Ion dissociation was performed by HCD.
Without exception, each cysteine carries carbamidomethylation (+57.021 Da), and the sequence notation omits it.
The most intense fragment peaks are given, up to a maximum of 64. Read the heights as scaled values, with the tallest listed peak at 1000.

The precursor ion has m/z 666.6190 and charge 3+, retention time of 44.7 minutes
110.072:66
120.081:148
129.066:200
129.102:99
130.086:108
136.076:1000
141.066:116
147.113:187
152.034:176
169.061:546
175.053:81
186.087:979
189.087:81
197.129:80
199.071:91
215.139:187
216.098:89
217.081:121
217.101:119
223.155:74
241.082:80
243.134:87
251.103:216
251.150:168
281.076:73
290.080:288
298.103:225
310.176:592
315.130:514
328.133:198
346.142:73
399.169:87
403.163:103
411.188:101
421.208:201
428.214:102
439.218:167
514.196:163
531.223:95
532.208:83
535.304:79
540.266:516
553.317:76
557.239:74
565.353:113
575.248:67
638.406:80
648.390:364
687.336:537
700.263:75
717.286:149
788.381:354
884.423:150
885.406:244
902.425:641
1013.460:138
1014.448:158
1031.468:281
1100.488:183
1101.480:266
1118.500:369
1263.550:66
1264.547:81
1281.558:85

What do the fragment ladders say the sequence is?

Precursor m/z 666.6190 at 3+ works out to 1996.835 Da neutral mass.

y fragments, read from the C-terminus, starting with one water and one proton (19.018):
y1 147.113: +128.095 = K
y2 310.176: +163.063 = Y
y3 439.218: +129.042 = E
y4 540.266: +101.048 = T
y5 687.336: +147.070 = F
y6 788.381: +101.045 = T
y7 902.425: +114.044 = N
y8 1031.468: +129.043 = E
y9 1118.500: +87.032 = S
y10 1281.558: +163.058 = Y
Last y -> MH+ (whole peptide): 716.28 = a gap, not read here

Series: b; read from: N-terminus; start: a proton (1.007):
b ion 531.223: +530.216 = a gap, not read here
b ion 717.286: +186.063 = a gap that could be W, or A + D, or E + G

These steps get as far as [530.216 Da][186.063 Da]YSENTFTEYK, leaving the gaps open.

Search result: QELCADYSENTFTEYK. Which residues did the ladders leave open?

530.216 Da is QELC[Carbamidomethyl], whose residues add up to 530.216.
186.063 Da is AD, whose residues add up to 186.064.
Its calculated mass is 1996.836 Da, and the precursor gives 1996.835.

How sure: 99%
Peak annotations:
120.081 → F immonium
129.102 → y1-H2O
130.086 → y1-NH3
136.076 → Y immonium
147.113 → y1
189.087 → internal SE-CO
199.071 → internal SE-H2O
215.139 → internal EL-CO
216.098 → internal NT
217.081 → internal SE
241.082 → b2-NH3
243.134 → internal EL
251.103 → internal YS
310.176 → y2
403.163 → internal ELC
421.208 → y3-H2O
439.218 → y3
514.196 → b4-NH3
531.223 → b4
540.266 → y4
687.336 → y5
700.263 → b6-NH3
717.286 → b6
788.381 → y6
885.406 → y7-NH3
902.425 → y7
1013.460 → y8-H2O
1014.448 → y8-NH3
1031.468 → y8
1100.488 → y9-H2O
1101.480 → y9-NH3
1118.500 → y9
1263.550 → y10-H2O
1264.547 → y10-NH3
1281.558 → y10